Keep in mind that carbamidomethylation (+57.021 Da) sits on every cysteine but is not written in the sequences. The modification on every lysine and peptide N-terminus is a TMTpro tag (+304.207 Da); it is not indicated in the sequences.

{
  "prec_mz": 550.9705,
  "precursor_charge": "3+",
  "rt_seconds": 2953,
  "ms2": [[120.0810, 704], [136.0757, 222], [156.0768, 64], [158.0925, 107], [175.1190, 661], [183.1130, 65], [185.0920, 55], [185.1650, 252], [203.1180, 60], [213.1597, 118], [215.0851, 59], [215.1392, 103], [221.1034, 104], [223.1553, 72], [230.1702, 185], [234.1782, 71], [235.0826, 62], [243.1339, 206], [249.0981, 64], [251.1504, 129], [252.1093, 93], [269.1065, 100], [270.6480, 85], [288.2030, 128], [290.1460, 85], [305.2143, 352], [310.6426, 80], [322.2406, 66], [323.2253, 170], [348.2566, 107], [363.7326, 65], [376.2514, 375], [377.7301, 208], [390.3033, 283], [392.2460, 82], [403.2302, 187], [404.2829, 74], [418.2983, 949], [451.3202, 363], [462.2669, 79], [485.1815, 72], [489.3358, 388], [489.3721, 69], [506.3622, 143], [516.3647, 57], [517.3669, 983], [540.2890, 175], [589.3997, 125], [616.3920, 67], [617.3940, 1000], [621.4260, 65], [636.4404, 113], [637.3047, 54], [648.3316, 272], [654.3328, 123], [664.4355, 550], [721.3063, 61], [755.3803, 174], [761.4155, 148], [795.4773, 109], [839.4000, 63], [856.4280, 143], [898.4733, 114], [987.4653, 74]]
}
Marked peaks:
imm F	120.08
y1-NH3+	158.09
y1+	175.12
int. HI-CO	223.16
int. HI	251.15
int. NH	252.11
y4++	270.65
y2+	290.15
whole tag	305.21
a1+	390.30
y3+	403.23
b1+	418.30
a2+	489.37
b2+	517.37
y4+	540.29
a3+	636.44
y5-NH3+	637.30
y5+	654.33
b3+	664.44
y6+	755.38
b4+	795.48
y7-NH3+	839.40
y7+	856.43
y8+	987.47
Possible sequences:
1. IVFMTTNHIDR (prob. 99%)
Modified residues: only the fixed ones
Intensity explained: 51%
Bonds covered: 10 of 10
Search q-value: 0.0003

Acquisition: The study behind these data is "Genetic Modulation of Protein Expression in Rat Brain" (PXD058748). The sample comes from Rattus norvegicus. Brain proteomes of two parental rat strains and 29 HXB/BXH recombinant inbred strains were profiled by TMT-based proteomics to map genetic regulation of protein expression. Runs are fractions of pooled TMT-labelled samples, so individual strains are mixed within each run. Experimental condition: material: whole brain. The proteins had been digested by trypsin. The mass spectrometer used was Orbitrap Fusion, with HCD as the fragmentation method.